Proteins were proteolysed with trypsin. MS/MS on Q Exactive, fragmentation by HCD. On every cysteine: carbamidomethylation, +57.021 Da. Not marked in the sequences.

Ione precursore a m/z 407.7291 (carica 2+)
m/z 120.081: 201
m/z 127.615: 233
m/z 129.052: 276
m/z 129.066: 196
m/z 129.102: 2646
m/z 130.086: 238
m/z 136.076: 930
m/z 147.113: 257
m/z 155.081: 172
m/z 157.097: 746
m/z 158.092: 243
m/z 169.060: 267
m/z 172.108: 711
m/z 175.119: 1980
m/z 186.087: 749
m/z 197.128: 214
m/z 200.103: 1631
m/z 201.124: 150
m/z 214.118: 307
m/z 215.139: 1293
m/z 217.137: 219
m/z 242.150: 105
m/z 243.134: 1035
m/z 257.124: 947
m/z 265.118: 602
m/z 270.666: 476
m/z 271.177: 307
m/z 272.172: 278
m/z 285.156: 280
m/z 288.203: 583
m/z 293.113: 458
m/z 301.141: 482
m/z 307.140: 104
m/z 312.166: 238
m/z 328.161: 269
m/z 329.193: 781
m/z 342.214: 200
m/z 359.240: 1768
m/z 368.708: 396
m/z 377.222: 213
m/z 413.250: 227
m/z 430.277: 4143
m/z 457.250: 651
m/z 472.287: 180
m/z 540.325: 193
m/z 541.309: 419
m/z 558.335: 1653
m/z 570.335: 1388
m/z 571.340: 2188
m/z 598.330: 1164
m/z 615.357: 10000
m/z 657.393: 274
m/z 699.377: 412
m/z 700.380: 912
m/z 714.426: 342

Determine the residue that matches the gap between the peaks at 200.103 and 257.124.
The interval measures 57.021 and matches glycine (G), residue mass 57.021.

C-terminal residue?
That is arginine (R).

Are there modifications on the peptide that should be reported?
Yes. Present: carbamylation on the N-terminus.

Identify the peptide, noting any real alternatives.
[Carbamyl]-GVGQAAIR (0.90)

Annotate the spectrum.
ion	m/z
y1 +R	175.119
y2 +I	288.203
y3 +A	359.240
y4 +A	430.277
y5 +Q	558.335
y6 +G	615.357
y7 +V	714.426
b2 +[Carbamyl]-GV	200.103
b3 +G	257.124
y1-NH3	158.092
y2-NH3	271.177
y3-NH3	342.214
y4-NH3	413.250
y5-NH3	541.309
y6-NH3	598.330
a2	172.108
internal VG-CO	129.102
internal VG	157.097
internal GQ	186.087
internal VGQ	285.156
internal GQAA	328.161

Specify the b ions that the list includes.
b2 and b3.